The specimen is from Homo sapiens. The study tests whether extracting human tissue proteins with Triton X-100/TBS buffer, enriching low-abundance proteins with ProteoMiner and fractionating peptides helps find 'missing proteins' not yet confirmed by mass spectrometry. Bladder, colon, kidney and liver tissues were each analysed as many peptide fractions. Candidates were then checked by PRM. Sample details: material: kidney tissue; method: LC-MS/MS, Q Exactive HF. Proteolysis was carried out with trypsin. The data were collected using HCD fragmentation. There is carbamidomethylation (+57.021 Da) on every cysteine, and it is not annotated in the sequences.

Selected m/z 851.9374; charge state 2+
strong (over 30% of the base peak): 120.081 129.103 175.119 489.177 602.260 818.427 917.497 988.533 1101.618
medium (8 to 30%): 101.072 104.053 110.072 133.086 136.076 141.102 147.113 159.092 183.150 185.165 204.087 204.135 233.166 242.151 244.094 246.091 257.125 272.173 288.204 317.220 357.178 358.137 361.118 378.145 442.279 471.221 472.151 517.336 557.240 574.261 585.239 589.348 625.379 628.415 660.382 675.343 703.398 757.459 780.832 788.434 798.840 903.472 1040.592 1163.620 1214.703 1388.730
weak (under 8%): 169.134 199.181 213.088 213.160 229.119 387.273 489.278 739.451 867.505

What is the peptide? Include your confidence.
MNDQLIAVN(+0.98)GESLLGK [99%]

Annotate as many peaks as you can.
[(147.113, "y1"), (204.135, "y2"), (317.220, "y3"), (517.336, "y5"), (703.398, "y7"), (818.427, "y8"), (917.497, "y9"), (988.533, "y10"), (1101.618, "y11"), (1214.703, "y12"), (246.091, "b2"), (361.118, "b3"), (489.177, "b4"), (602.260, "b5"), (129.103, "y1-H2O"), (472.151, "b4-NH3"), (585.239, "b5-NH3"), (242.151, "int QL"), (244.094, "int DQ"), (357.178, "int DQL"), (358.137, "int NDQ"), (471.221, "int NDQL"), (101.072, "Imm-Q"), (104.053, "Imm-M")]

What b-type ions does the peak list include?
b2, b3, b4 and b5.

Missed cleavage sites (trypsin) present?
No site was missed.